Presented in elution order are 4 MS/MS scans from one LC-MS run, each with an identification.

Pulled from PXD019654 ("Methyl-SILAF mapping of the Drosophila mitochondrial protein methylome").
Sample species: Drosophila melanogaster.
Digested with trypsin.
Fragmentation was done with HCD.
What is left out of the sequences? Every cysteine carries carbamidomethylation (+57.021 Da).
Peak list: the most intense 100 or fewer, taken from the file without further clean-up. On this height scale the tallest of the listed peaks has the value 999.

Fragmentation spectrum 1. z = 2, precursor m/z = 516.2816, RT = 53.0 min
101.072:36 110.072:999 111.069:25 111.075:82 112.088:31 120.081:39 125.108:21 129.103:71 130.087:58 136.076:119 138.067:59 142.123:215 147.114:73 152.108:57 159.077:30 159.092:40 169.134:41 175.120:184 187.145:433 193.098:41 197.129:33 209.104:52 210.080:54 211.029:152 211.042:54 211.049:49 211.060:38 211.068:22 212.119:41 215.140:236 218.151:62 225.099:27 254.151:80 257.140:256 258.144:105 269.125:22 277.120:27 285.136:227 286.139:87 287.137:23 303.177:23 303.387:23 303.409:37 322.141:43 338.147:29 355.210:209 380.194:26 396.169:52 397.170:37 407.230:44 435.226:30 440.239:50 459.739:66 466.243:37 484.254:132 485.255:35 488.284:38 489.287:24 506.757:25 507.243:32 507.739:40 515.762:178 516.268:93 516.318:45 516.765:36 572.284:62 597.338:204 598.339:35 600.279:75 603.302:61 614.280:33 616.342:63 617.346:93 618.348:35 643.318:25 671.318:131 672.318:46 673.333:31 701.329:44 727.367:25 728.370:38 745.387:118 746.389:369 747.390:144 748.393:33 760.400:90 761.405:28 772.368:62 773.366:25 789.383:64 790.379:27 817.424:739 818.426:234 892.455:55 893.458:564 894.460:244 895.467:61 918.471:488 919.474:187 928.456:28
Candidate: ITGYIEHAK
Conf.: 99%
PTMs: none
Calculated mass: 1030.5447 Da
Matched intensity: 49%
Bond coverage: 8 of 8
Marked peaks: immonium H (110.072); immonium H 13C (111.075); y(1)-H2O (129.103); y(1)-NH3 (130.087); immonium Y (136.076); y(1) (147.114); internal-TG (159.077); a(2) (187.145); b(2)-H2O (197.129); internal-HA (209.104); b(2) (215.140); y(2) (218.151); b(3)-H2O (254.151); internal-TGY (322.141); internal-EHA (338.147); y(3) (355.210); internal-IEH (380.194); a(4) (407.230); b(4) (435.226); y(8)^2 (459.739); y(4)-H2O (466.243); y(4) (484.254); y(4) 13C (485.255); y(5) (597.338); y(5) 13C (598.339); y(6) (760.400); y(6) 13C (761.405); y(7) (817.424); y(7) 13C (818.426); y(8) (918.471); y(8) 13C (919.474)
Probable co-eluting peptide: HFEQAIER (2+, m/z 515.26): y(1) (175.120); b(2) (285.136); y(4) (488.284); y(5) (616.342); y(6) (745.387); y(7) (892.455)

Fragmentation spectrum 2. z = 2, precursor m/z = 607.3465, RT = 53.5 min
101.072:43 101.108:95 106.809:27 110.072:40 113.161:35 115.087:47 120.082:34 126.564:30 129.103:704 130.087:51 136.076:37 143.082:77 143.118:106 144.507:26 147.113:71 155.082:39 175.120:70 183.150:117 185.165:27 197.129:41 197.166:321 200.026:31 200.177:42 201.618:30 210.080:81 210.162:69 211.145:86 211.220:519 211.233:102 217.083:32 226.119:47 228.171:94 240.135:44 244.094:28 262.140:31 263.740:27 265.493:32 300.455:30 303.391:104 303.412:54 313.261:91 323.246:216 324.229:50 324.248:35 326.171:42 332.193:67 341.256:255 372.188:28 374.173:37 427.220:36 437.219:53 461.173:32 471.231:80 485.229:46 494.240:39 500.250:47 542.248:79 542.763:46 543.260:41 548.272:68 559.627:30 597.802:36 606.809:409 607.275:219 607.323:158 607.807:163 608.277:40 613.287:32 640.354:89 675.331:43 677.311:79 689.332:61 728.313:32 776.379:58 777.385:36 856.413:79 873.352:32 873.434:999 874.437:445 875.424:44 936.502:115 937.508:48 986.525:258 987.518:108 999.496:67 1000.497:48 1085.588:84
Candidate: KVIPVETDANK
Conf.: 99%
PTMs: none
Calculated mass: 1212.6714 Da
Matched intensity: 52%
Bond coverage: 8 of 10
Marked peaks: a(1) (101.108); y(1)-H2O (129.103); y(1)-NH3 (130.087); y(1) (147.113); internal-PV (197.129); a(2) (200.177); b(2)-H2O (210.162); b(2)-NH3 (211.145); internal-TD (217.083); b(2) (228.171); a(3) (313.261); b(3)-H2O (323.246); b(3)-NH3 (324.229); b(3)-H2O 13C (324.248); internal-PVE (326.171); y(3) (332.193); b(3) (341.256); internal-PVET (427.220); y(8)^2 (437.219); internal-PVETD (542.248); y(5) (548.272); internal-PVETDA (613.287); y(6) (677.311); y(7) (776.379); y(7) 13C (777.385); y(8)-NH3 (856.413); y(8) (873.434); y(8) 13C (874.437); b(9)-NH3 (936.502); b(9)-NH3 13C (937.508); y(9) (986.525); y(10) (1085.588)

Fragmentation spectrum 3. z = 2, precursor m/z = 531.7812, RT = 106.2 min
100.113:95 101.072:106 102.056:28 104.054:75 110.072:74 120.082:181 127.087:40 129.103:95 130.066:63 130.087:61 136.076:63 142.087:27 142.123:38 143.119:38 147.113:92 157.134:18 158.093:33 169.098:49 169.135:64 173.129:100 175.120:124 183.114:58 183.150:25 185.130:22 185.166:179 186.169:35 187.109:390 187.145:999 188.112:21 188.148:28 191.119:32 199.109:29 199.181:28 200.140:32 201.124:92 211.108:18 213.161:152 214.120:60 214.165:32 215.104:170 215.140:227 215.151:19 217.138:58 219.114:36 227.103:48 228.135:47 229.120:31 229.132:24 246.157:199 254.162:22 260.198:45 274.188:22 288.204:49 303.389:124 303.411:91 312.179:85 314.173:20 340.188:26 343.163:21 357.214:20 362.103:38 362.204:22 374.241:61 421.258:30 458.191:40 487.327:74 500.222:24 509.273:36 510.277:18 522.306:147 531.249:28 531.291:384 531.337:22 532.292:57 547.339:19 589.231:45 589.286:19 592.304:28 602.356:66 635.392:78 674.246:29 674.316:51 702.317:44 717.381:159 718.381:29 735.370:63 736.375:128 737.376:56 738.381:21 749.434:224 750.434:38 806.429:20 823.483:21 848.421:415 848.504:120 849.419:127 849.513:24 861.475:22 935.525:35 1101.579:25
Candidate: TLMDDLNIK
Conf.: 99%
PTMs: none
Calculated mass: 1061.5427 Da
Matched intensity: 34%
Bond coverage: 7 of 8
Marked peaks: immonium M (104.054); y(1)-H2O (129.103); y(1)-NH3 (130.087); y(1) (147.113); a(2) (187.145); a(2) 13C (188.148); b(2) (215.140); y(2) (260.198); internal-DLN (343.163); y(3)-NH3 (357.214); internal-MDD (362.103); y(3) (374.241); internal-DDLN (458.191); y(4) (487.327); y(5) (602.356); y(6) (717.381); y(6) 13C (718.381); y(7) (848.421); y(7) 13C (849.419)

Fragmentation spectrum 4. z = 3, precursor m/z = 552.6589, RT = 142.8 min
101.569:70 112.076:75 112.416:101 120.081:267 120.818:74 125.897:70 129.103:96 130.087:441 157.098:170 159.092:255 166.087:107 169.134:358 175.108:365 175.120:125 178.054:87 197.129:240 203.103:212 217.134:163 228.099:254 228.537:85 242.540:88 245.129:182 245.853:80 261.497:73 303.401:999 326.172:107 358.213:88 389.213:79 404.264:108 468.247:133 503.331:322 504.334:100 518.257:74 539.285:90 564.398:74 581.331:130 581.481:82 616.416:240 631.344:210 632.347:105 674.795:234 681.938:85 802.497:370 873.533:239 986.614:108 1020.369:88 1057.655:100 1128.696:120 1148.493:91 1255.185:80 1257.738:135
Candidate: TTPVEAALAWLVTKR
Conf.: 99%
PTMs: none
Calculated mass: 1654.9406 Da
Matched intensity: 37%
Bond coverage: 11 of 14
Marked peaks: immonium W (159.092); a(2) (175.108); y(1) (175.120); b(2) (203.103); internal-PVE (326.172); y(3) (404.264); internal-PVEAA (468.247); y(4) (503.331); y(4) 13C (504.334); internal-PVEAAL (581.331); y(5) (616.416); y(6) (802.497); y(7) (873.533); y(8) (986.614); y(9) (1057.655); y(10) (1128.696); y(11) (1257.738)